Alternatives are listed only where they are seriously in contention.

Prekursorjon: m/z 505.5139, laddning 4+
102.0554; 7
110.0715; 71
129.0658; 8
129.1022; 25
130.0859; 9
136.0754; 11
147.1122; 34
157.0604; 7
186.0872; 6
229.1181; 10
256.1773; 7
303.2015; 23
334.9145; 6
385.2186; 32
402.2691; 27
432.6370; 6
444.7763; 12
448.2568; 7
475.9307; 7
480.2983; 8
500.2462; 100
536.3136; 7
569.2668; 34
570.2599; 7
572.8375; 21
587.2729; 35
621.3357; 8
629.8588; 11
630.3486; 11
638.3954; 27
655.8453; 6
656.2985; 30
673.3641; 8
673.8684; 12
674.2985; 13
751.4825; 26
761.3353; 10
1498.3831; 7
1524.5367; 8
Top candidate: RVEDSSSNGQAHIHVVGVK
Estimated probability: 0.99
Alternatives: none found
PTMs: none
Calculated monoisotopic mass: 2018.0293 Da
Precursor mass error: -1.4 ppm
Cleavages seen: 14 of 18
Source protein: AT-rich interactive domain-containing protein 2 (ARID2, Q68CP9)
Protein positions: 582-600
Stretches of unproven order: R1-V2, G9-Q10, H14-V15, G17-V18
Assignments: 500.2462: b4, 110.0715: immonium H, 587.2729: b5, 147.1122: y1, 569.2668: b5-H2O, 385.2186: b3, 656.2985: b6-H2O, 638.3954: y6, 402.2691: y4, 751.4825: y7, 129.1022: y1-H2O, 303.2015: y3, 572.8375: y11 2+, 674.2985: b6, 673.8684: y13 2+ iso1, 444.7763: y8 2+, 629.8588: y12 2+, 761.3353: b7, 229.1181: int(VE), 130.0859: y1-NH3, 621.3357: y12-NH3 2+, 673.3641: y13 2+, 480.2983: y9 2+, 102.0554: immonium E, 570.2599: b5-NH3, 256.1773: b2, 186.0872: int(GQ)

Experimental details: This one is from Homo sapiens. Sample details: material: cultured cells; method: SILAC triplex (light, medium, heavy), Q Exactive HCD DDA; mixed cell types: embryonic stem cells, embryonic stem cell-derived MSC, bone marrow-derived MSC; extract: chromatin-bound protein fraction; fraction: 8. Proteins were proteolysed with trypsin. Fragmentation type: HCD.